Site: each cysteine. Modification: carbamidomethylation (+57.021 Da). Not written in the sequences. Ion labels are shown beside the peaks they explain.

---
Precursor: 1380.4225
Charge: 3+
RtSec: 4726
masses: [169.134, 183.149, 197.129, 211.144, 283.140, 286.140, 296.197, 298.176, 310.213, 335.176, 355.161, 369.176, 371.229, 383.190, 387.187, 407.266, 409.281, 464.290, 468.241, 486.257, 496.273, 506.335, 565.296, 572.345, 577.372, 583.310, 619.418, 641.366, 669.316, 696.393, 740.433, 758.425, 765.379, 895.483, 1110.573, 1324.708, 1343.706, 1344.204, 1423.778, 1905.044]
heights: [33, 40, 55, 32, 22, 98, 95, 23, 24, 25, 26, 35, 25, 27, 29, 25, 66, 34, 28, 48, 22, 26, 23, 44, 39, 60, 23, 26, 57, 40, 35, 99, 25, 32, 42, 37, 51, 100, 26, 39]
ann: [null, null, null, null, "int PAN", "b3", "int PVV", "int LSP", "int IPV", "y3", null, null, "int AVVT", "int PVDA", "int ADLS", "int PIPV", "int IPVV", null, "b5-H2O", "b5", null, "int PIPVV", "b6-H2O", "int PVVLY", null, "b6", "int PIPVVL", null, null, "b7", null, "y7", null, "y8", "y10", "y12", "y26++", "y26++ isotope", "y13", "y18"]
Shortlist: {"VADLSPIPVVLYSVPANTGLDLPVDAVVTLSQHPNIVGMK": "probable"}
Chemical formula: C188H308N46O56S | Monoisotopic mass: 4138.2388 Da | Mass error: +1.7 ppm | Matched intensity: 72% | From protein: 4-hydroxy-2-oxoglutarate aldolase, mitochondrial (HOGA1, Q86XE5) | Location: 157-196 | Taxon: Homo sapiens | Neutral mass: 4138.246 Da | Stretches of unproven order: V1-D3, L4-S5, P8-V14, P15-L22, P23-V27, T29-L30, S31-Q32, P34-V37, G38-K40

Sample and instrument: Taxonomy: Homo sapiens. Recorded for this sample: run type: fraction series; material: kidney cortex biopsy, pooled; fraction: gel slice 17. Proteolysis was carried out with trypsin. Acquisition was done on Q Exactive HF.